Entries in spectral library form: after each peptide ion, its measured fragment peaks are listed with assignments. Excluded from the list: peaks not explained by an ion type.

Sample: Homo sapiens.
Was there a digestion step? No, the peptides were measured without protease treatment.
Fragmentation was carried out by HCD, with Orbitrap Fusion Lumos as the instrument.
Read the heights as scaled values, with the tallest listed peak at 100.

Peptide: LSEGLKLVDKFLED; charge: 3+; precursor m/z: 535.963
> 120.081  54 [Imm-F]
> 134.045  24 [y_1]
> 173.128  64 [a_2]
> 201.122  35 [b_2]
> 245.076  67 [y_2-H2O]
> 263.087  11 [y_2]
> 274.102  42 [internal SEG]
> 359.192  23 [a_4]
> 376.171  11 [y_3]
> 387.187  10 [b_4]
> 553.809  13 [y_9^2]
> 615.858  9 [b_11^2]
> 628.366  12 [b_6]
> 633.326  9 [y_5-H2O]
> 638.861  28 [y_11^2]
> 651.333  10 [y_5]
> 703.382  29 [y_12^2]
> 746.898  100 [y_13^2]
> 766.362  40 [y_6]
> 865.434  38 [y_7]
> 978.517  48 [y_8]
Certainty: 99%